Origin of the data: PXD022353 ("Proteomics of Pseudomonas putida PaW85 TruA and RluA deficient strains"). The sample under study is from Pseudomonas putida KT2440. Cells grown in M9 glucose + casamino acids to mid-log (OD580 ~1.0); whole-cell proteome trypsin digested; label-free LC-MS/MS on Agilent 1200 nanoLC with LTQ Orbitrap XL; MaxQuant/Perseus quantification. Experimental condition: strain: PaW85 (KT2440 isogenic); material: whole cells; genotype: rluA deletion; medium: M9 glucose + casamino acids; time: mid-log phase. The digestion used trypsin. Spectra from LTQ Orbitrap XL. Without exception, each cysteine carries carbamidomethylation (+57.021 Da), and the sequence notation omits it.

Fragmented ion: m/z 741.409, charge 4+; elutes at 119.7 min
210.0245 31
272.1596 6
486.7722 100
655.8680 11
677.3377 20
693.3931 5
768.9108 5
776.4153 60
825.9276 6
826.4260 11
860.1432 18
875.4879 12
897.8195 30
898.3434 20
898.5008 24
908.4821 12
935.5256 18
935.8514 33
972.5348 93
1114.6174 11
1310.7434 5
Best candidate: SALNSAVVEKVEAKPEPVAAPVVEDASKK
Posterior probability: 90%
Alternatives: none in contention
PTMs: none; Matched intensity: 70%; Bonds covered: 9 of 28; From protein: ATP-binding protein Uup (uup, Q88L06); Residues: 544-572; Protein's organism: Pseudomonas putida; Observed mass: 2961.607 Da; Stretches of unproven order: S1-A2, N4-K14, P15-E16, P17-V18, E24-K29
Fragment ions: 486.7722 = y(9)²⁺, 972.5348 = y(9), 776.4153 = y(7), 897.8195 = y(26)³⁺, 677.3377 = y(6), 935.5256 = y(27)³⁺, 875.4879 = y(8), 1114.6174 = y(11), 655.8680 = y(13)²⁺, 272.1596 = b(3), 1310.7434 = y(13), 768.9108 = y(15)²⁺